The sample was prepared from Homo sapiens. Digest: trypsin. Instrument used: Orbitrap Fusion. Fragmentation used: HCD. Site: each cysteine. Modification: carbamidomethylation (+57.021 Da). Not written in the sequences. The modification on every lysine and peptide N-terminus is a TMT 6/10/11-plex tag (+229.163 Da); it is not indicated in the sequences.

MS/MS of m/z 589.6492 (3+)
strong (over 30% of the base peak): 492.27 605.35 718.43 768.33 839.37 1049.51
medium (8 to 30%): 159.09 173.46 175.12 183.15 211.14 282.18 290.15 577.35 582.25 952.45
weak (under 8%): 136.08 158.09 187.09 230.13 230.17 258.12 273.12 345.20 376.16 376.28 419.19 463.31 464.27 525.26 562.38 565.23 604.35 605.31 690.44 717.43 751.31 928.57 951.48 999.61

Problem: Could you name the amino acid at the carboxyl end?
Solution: R, arginine.

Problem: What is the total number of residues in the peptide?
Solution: 12 residues long.

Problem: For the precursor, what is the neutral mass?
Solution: 1765.926 Da = 3 × (m/z − 1.00728).

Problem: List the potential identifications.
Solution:
1. DFLIPIAWYEDR [99%]

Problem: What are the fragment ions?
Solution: 175.12 is y1; 290.15 is y2; 419.19 is y3; 582.25 is y4; 768.33 is y5; 839.37 is y6; 952.45 is y7; 1049.51 is y8; 525.26 is y8++; 345.20 is b1; 492.27 is b2; 605.35 is b3; 718.43 is b4; 928.57 is b6; 999.61 is b7; 158.09 is y1-NH3; 273.12 is y2-NH3; 565.23 is y4-NH3; 751.31 is y5-NH3; 376.16 is y5-NH3++; 464.27 is a2; 577.35 is a3; 690.44 is a4; 183.15 is internal IP-CO; 211.14 is internal IP; 230.13 is internal AW-CO; 258.12 is internal AW; 282.18 is internal PIA; 136.08 is Y immonium; 159.09 is W immonium; 230.17 is tag ion

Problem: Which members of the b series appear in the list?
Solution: b1, b2, b3, b4, b6 and b7.

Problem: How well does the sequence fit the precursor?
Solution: Taking 589.6487 as the calculated m/z, the error equals +0.9 ppm.

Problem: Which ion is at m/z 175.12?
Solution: At m/z 175.12: y1, corresponding to the last residue (R), charge 1+.

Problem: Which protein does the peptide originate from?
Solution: Homogentisate 1,2-dioxygenase (HGD, Q93099), residues 226 to 237.